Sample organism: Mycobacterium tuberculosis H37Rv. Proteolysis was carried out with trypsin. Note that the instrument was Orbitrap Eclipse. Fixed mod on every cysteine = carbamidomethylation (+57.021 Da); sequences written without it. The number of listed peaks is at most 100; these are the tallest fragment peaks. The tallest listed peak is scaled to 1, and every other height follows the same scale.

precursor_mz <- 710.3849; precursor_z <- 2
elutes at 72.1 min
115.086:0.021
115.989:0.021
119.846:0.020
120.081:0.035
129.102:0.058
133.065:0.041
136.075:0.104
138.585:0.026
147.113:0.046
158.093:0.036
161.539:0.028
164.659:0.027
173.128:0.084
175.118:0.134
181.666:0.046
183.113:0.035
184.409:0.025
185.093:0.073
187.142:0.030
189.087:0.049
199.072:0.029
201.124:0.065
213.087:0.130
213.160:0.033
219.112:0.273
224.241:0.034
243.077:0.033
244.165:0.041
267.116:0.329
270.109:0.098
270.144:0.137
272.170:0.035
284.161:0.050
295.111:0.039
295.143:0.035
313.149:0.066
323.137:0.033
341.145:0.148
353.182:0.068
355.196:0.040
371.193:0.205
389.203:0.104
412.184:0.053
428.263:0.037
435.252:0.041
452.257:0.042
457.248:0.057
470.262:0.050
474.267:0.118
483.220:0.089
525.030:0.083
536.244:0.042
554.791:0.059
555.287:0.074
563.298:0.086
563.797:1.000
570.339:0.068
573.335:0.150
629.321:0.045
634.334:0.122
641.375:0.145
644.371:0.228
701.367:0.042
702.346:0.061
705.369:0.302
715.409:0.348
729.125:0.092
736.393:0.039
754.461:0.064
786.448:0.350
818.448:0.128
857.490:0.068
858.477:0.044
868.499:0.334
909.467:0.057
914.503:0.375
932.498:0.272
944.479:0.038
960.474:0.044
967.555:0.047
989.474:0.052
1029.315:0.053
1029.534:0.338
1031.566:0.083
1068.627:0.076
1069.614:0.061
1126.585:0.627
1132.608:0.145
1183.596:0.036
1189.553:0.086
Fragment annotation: 175.118 (y1+ +R), 563.298 (y5+), 634.334 (y6+ +A), 705.369 (y7+ +A), 818.448 (y8+ +L), 932.498 (y9+ +N), 1031.566 (y10+ +V), 1132.608 (y11+ +T), 189.087 (b2+ +ST), 389.203 (b4+ +VT), 715.409 (b7+ +VNL), 786.448 (b8+ +A), 158.093 (y1-NH3+), 428.263 (y4-CH4SO+), 570.339 (y6-CH4SO+), 641.375 (y7-CH4SO+), 754.461 (y8-CH4SO+), 868.499 (y9-CH4SO+), 270.144 (b3-H2O+), 371.193 (b4-H2O+), 470.262 (b5-H2O+)
Matches:
1) STVTVNLAAAM(ox)AVR: firm
Chemical formula: C59H106N18O20S
Calculated mass: 1418.7551 Da
Error: +0.1 ppm
Share of listed intensity explained: 33%
Protein's organism: Mycobacterium tuberculosis
Precursor neutral mass: 1418.755 Da